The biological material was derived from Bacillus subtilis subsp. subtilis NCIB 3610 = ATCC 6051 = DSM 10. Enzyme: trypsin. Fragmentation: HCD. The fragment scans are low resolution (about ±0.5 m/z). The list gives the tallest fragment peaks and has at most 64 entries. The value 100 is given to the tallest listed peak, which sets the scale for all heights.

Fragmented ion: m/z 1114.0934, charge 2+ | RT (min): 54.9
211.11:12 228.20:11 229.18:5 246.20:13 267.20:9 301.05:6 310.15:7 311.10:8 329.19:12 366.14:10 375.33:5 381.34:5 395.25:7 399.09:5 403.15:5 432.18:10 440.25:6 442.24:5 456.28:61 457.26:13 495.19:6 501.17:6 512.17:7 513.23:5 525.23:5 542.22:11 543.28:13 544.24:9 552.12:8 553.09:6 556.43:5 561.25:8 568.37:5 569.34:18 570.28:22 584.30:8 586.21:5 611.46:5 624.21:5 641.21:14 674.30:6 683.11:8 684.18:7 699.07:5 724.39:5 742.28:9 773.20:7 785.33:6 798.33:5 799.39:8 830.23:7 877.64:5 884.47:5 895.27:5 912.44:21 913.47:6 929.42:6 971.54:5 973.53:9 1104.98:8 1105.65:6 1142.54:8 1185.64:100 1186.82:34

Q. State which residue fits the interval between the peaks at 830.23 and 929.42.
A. Peak-to-peak difference 99.19; matches valine (V), residue mass 99.07.

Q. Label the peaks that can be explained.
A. [(1185.64, "y11"), (1186.82, "y11 M+1"), (912.44, "b9-17"), (543.28, "y5-18"), (211.11, "b2-17"), (228.20, "b2"), (432.18, "y4"), (267.20, "b3-18"), (973.53, "y9"), (1104.98, "precursor-18^2"), (561.25, "y5"), (830.23, "b8"), (512.17, "b6-18"), (674.30, "y6"), (913.47, "b9-17 M+1"), (929.42, "b9"), (375.33, "y3")]

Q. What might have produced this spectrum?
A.
- INGGSTWNVIPDTVVIEGTVR | firm, 99%